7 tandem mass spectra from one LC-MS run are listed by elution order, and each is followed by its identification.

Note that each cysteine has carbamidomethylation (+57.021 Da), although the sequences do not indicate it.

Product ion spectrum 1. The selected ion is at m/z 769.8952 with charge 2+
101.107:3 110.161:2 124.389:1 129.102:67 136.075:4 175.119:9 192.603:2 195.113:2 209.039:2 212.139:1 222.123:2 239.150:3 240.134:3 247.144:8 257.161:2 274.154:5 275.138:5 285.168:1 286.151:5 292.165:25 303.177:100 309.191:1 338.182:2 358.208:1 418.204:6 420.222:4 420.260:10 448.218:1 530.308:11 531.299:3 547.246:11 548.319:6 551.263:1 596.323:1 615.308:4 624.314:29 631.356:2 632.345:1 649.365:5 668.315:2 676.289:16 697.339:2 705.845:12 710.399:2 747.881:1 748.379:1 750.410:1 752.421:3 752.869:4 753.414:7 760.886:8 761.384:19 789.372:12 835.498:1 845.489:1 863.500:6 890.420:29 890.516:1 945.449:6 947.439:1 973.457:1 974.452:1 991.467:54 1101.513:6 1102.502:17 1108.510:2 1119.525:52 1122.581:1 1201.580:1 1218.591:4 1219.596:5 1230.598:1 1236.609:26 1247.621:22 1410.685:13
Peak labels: 175.119: y1, 303.177: y2, 418.204: y3, 547.246: y4, 676.289: y5, 789.372: y6, 890.420: y7, 991.467: y8, 1119.525: y9, 1247.621: y10, 624.314: y10 2+, 1410.685: y11, 705.845: y11 2+, 292.165: b2, 420.260: b3, 548.319: b4, 649.365: b5, 750.410: b6, 863.500: b7, 1236.609: b10, 285.168: y2-H2O, 286.151: y2-NH3, 973.457: y8-H2O, 1101.513: y9-H2O, 1102.502: y9-NH3, 551.263: y9-H2O 2+, 1230.598: y10-NH3, 615.308: y10-H2O 2+, 697.339: y11-NH3 2+, 274.154: b2-H2O, 275.138: b2-NH3, 530.308: b4-H2O, 631.356: b5-H2O, 632.345: b5-NH3, 845.489: b7-H2O, 1218.591: b10-H2O, 101.107: a1, 835.498: a7, 760.886: precursor-H2O 2+, 761.384: precursor-NH3 2+, 257.161: int(KQ), 358.208: int(KQT), 420.222: int(YKQ), 136.075: immonium Y, 974.452: y8-H2O isotope, 1219.596: b10-H2O isotope
Top hit: KYKQTTIEEDQR (prob. 0.99)
Precursor error: +1.4 ppm; Protein match: Titin (TTN, Q8WZ42); Organism: Homo sapiens; Precursor neutral mass: 1537.776 Da; Order not shown by the fragments: none

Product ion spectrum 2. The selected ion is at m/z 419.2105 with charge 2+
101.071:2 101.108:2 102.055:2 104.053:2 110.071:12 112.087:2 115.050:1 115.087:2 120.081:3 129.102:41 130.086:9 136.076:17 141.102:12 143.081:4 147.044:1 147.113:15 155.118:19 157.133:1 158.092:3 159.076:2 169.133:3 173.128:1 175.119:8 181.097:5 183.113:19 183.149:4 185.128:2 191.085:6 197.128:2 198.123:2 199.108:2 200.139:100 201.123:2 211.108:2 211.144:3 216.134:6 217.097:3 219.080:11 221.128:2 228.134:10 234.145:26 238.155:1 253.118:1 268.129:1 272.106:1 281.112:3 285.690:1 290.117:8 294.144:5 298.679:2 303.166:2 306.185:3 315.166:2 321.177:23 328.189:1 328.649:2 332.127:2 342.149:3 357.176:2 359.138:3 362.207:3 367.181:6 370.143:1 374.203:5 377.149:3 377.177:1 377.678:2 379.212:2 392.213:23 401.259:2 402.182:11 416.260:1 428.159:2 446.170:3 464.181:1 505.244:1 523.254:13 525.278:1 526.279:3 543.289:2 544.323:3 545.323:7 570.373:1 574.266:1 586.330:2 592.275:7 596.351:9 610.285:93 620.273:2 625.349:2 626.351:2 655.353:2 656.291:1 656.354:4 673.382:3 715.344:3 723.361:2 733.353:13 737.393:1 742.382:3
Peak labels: 147.113: y1, 234.145: y2, 321.177: y3, 392.213: y4, 523.254: y5, 610.285: y6, 228.134: b2, 315.166: b3, 129.102: y1-H2O, 130.086: y1-NH3, 216.134: y2-H2O, 303.166: y3-H2O, 374.203: y4-H2O, 505.244: y5-H2O, 592.275: y6-H2O, 211.108: b2-NH3, 200.139: a2, 159.076: int(AS), 173.128: int(IS-CO), 183.113: int(IS-H2O), 191.085: int(SM-CO), 201.123: int(IS), 219.080: int(SM), 272.106: int(SMA-H2O), 290.117: int(SMA), 377.149: int(SMAS), 101.108: immonium K, 104.053: immonium M
Top hit: NISMASSK (prob. 0.99)
Precursor error: +0.3 ppm; Protein match: Talin-2 (TLN2, Q9Y4G6); Organism: Homo sapiens; Precursor neutral mass: 836.406 Da; Order not shown by the fragments: N1-I2

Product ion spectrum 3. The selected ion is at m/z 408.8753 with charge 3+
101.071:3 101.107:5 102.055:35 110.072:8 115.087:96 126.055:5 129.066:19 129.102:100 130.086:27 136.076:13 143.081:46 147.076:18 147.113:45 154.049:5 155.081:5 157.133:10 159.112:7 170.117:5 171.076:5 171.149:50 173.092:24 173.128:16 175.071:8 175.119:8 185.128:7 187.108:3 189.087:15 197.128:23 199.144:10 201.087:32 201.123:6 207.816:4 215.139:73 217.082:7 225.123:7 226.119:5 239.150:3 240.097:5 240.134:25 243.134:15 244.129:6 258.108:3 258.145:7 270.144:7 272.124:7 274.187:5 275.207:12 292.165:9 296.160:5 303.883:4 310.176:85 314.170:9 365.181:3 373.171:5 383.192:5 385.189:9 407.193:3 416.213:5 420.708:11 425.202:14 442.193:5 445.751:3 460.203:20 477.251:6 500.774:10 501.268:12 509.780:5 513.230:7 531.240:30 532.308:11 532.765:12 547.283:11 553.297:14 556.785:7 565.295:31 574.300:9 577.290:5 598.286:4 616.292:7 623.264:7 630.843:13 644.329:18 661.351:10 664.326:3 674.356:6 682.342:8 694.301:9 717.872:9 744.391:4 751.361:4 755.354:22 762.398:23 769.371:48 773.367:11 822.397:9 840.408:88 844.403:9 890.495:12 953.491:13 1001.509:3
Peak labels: 147.113: y1, 310.176: y2, 425.202: y3, 553.297: y4, 682.342: y5, 769.371: y6, 385.189: y6 2+, 840.408: y7, 420.708: y7 2+, 953.491: y8, 477.251: y8 2+, 577.290: y10 2+, 143.081: b2, 272.124: b3, 129.102: y1-H2O, 130.086: y1-NH3, 292.165: y2-H2O, 147.076: y2-NH3 2+, 407.193: y3-H2O, 664.326: y5-H2O, 751.361: y6-H2O, 822.397: y7-H2O, 532.765: y9-H2O 2+, 531.240: b10-NH3 2+, 115.087: a2, 244.129: a3, 157.133: int(IA-CO), 173.092: int(AE-CO), 185.128: int(IA), 189.087: int(SE-CO), 201.087: int(AE), 215.139: int(EI-CO), 217.082: int(SE), 225.123: int(EI-H2O), 240.134: int(EK-H2O), 243.134: int(EI), 258.145: int(EK), 296.160: int(AEI-H2O), 314.170: int(AEI), 373.171: int(EKD), 416.213: int(ASEK), 460.203: int(SEKD), 101.107: immonium K, 102.055: immonium E, 136.076: immonium Y
Top hit: AAEIASEKDYK (prob. 0.99)
Precursor error: +0.6 ppm; Protein match: Nebulette (NEBL, O76041); Organism: Homo sapiens; Precursor neutral mass: 1223.604 Da; Order not shown by the fragments: none

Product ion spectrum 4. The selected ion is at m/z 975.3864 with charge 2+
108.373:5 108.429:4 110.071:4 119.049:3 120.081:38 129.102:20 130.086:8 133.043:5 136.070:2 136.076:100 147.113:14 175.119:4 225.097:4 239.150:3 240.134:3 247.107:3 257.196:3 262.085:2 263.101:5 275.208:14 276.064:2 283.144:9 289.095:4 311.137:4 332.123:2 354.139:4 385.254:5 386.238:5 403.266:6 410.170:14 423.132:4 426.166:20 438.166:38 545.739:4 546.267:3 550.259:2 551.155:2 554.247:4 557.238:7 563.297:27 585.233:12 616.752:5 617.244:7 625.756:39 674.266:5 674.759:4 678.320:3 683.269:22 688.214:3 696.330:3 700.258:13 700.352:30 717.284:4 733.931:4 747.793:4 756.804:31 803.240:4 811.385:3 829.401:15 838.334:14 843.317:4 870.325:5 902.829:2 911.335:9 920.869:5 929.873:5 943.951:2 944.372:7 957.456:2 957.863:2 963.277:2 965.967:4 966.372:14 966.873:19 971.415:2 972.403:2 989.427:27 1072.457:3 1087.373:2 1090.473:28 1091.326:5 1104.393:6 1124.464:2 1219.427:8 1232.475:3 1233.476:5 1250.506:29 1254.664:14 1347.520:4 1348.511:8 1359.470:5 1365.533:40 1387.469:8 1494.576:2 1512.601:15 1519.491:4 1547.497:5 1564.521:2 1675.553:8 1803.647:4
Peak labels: 147.113: y1, 275.208: y2, 403.266: y3, 563.297: y4, 700.352: y5, 829.401: y6, 989.427: y7, 1090.473: y8, 545.739: y8 2+, 1250.506: y9, 625.756: y9 2+, 1365.533: y10, 683.269: y10 2+, 1512.601: y11, 756.804: y11 2+, 838.334: y12 2+, 438.166: b3, 585.233: b4, 700.258: b5, 1387.469: b10, 1547.497: b11, 1675.553: b12, 1803.647: b13, 129.102: y1-H2O, 130.086: y1-NH3, 257.196: y2-H2O, 385.254: y3-H2O, 386.238: y3-NH3, 546.267: y4-NH3, 811.385: y6-H2O, 971.415: y7-H2O, 972.403: y7-NH3, 1072.457: y8-H2O, 1233.476: y9-NH3, 616.752: y9-H2O 2+, 617.244: y9-NH3 2+, 1347.520: y10-H2O, 1348.511: y10-NH3, 674.266: y10-H2O 2+, 674.759: y10-NH3 2+, 1494.576: y11-H2O, 747.793: y11-H2O 2+, 247.107: a2, 410.170: a3, 557.238: a4, 1359.470: a10, 966.372: precursor-H2O 2+, 966.873: precursor-NH3 2+, 262.085: int(CT), 263.101: int(FD), 276.064: int(DC), 283.144: int(YF-CO), 289.095: int(CQ), 311.137: int(YF), 423.132: int(FDC), 426.166: int(YFD), 551.155: int(CTCE), 554.247: int(HCQK), 110.071: immonium H, 120.081: immonium F, 133.043: immonium C(cam), 136.076: immonium Y
Top hit: [Gln->pyro-Glu]-QYYFDCTCEHCQKK (prob. 0.99)
Precursor error: +2.1 ppm; Protein match: Histone-lysine N-methyltransferase SMYD1 (SMYD1, Q8NB12); Organism: Homo sapiens; Precursor neutral mass: 1948.758 Da; Order not shown by the fragments: Q1-Y2

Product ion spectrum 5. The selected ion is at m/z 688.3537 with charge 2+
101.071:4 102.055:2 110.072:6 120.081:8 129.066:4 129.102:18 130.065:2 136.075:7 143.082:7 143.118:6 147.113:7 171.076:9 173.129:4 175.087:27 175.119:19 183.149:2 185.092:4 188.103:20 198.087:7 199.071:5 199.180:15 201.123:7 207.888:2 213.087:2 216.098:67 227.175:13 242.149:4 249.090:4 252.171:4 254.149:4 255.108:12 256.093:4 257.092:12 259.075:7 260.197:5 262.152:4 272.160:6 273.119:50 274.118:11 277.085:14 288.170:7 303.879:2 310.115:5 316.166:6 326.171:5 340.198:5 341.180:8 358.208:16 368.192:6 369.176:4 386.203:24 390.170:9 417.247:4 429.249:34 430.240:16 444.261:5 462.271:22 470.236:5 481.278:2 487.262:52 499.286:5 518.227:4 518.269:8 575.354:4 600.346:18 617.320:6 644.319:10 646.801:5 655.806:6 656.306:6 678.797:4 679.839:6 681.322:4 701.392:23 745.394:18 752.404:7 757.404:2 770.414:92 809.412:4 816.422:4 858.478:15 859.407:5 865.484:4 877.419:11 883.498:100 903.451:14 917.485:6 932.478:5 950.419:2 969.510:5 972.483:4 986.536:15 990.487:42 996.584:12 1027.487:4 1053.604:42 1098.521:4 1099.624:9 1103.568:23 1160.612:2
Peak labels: 175.119: y1, 518.269: y4, 745.394: y6, 858.478: y7, 986.536: y8, 1099.624: y9, 277.085: b2, 390.170: b3, 518.227: b4, 969.510: y8-NH3, 213.087: b2-CH4SO, 259.075: b2-H2O, 326.171: b3-CH4SO, 249.090: a2, 679.839: precursor-NH3 2+, 101.071: immonium Q, 102.055: immonium E
Top hit: M[Oxidation]ELQINIQNTR (prob. 0.90)
Precursor error: +0.2 ppm; Protein match: Rho GTPase-activating protein 10 (ARHGAP10, A1A4S6); Organism: Homo sapiens; Precursor neutral mass: 1374.693 Da; Order not shown by the fragments: M1-E2, N6-I7, Q8-T10

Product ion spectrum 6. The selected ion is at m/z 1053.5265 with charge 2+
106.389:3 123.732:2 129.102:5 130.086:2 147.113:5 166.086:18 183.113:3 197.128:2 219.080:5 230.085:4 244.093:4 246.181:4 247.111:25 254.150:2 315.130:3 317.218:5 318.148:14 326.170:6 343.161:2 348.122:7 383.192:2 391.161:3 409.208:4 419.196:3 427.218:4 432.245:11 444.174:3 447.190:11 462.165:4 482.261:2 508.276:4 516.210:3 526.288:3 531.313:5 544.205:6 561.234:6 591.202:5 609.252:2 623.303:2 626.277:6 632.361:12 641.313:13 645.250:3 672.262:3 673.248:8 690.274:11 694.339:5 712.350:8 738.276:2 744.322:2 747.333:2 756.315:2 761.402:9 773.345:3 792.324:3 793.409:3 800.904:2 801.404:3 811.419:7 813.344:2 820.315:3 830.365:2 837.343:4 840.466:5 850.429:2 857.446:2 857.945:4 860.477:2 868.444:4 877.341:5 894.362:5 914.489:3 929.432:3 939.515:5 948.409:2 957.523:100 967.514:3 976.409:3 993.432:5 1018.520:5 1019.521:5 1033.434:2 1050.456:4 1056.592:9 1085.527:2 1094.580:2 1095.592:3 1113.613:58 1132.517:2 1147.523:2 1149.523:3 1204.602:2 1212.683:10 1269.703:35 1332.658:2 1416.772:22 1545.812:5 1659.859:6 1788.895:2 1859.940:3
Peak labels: 147.113: y1, 246.181: y2, 317.218: y3, 432.245: y4, 531.313: y5, 632.361: y6, 761.402: y7, 860.477: y8, 957.523: y9, 1056.592: y10, 1113.613: y11, 1212.683: y12, 1269.703: y13, 1416.772: y14, 1545.812: y15, 1659.859: y16, 1788.895: y17, 1859.940: y18, 247.111: b2, 318.148: b3, 447.190: b4, 561.234: b5, 690.274: b6, 837.343: b7, 894.362: b8, 993.432: b9, 1050.456: b10, 1149.523: b11, 129.102: y1-H2O, 130.086: y1-NH3, 939.515: y9-H2O, 183.113: b2-CH4SO, 254.150: b3-CH4SO, 383.192: b4-CH4SO, 544.205: b5-NH3, 626.277: b6-CH4SO, 672.262: b6-H2O, 673.248: b6-NH3, 773.345: b7-CH4SO, 820.315: b7-NH3, 830.365: b8-CH4SO, 877.341: b8-NH3, 929.432: b9-CH4SO, 976.409: b9-NH3, 1033.434: b10-NH3, 1085.527: b11-CH4SO, 419.196: a4, 197.128: int(VP), 219.080: int(M[Oxidation]A), 244.093: int(EN), 315.130: int(AEN), 326.170: int(PVE), 348.122: int(M[Oxidation]AE), 391.161: int(NEF), 427.218: int(PVET), 444.174: int(AENE), 462.165: int(M[Oxidation]AEN), 526.288: int(PVETV), 641.313: int(PVETVD)
Top hit: VM[Oxidation]AENEFGVGVPVETVDAVK (prob. 0.99)
Precursor error: +1.6 ppm; Protein match: Titin (TTN, Q8WZ42); Organism: Homo sapiens; Precursor neutral mass: 2105.038 Da; Order not shown by the fragments: V1-M2

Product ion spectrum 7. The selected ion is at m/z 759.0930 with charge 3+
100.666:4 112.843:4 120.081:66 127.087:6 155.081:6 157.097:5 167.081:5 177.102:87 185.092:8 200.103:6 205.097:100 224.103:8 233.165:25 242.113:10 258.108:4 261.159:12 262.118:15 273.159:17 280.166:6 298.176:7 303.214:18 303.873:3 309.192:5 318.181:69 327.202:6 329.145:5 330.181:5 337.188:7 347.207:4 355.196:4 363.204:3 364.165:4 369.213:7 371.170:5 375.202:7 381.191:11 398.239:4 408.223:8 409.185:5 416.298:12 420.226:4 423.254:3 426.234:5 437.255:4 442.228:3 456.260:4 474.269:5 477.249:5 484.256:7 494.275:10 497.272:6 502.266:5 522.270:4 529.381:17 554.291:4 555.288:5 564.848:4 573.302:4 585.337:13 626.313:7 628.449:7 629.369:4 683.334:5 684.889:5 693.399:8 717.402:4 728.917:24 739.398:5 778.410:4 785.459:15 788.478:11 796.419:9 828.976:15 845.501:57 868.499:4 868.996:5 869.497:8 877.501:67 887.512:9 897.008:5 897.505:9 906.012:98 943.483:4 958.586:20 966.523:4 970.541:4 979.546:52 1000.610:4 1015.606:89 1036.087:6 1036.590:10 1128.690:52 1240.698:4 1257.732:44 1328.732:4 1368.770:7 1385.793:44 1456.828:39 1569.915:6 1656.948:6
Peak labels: 303.214: y2, 416.298: y3, 529.381: y4, 628.449: y5, 788.478: y6, 845.501: y7, 423.254: y7 2+, 958.586: y8, 1015.606: y9, 1128.690: y10, 564.848: y10 2+, 1257.732: y11, 629.369: y11 2+, 1385.793: y12, 693.399: y12 2+, 1456.828: y13, 728.917: y13 2+, 1569.915: y14, 785.459: y14 2+, 1656.948: y15, 828.976: y15 2+, 877.501: y16 2+, 906.012: y17 2+, 979.546: y18 2+, 1036.087: y19 2+, 205.097: b2, 318.181: b3, 522.270: b5, 1240.698: y11-NH3, 1368.770: y12-NH3, 684.889: y12-NH3 2+, 868.499: y16-H2O 2+, 868.996: y16-NH3 2+, 897.008: y17-H2O 2+, 897.505: y17-NH3 2+, 970.541: y18-H2O 2+, 177.102: a2, 494.275: a5, 127.087: int(GP-CO), 155.081: int(GP), 157.097: int(PS-CO), 167.081: int(PS-H2O), 185.092: int(PS), 200.103: int(AQ), 224.103: int(GPS-H2O), 233.165: int(FL-CO), 242.113: int(GPS), 258.108: int(QE), 261.159: int(FL), 280.166: int(PSL-H2O), 298.176: int(PSL), 329.145: int(AQE), 355.196: int(GPSL), 369.213: int(PSLA), 442.228: int(LAQE), 497.272: int(PSLAQ), 626.313: int(PSLAQE), 120.081: immonium F, 869.497: y16-NH3 2+ isotope, 1036.590: y19 2+ isotope
Top hit: GFLFGPSLAQELGLGCVLIRK (prob. 0.99)
Precursor error: +0.6 ppm; Protein match: Adenine phosphoribosyltransferase (APRT, P07741); Organism: Homo sapiens; Precursor neutral mass: 2274.257 Da; Order not shown by the fragments: G1-F2, R20-K21

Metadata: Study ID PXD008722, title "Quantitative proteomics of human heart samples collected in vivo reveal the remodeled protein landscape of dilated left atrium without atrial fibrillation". Taxonomy: Homo sapiens. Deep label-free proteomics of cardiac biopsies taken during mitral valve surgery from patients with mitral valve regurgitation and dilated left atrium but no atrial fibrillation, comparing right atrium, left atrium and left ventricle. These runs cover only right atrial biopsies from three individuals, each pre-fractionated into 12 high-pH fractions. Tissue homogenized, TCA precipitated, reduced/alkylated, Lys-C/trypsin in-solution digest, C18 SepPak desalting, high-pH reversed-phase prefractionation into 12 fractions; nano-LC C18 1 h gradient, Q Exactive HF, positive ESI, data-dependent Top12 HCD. Digestion enzyme: trypsin. Acquired with HCD fragmentation.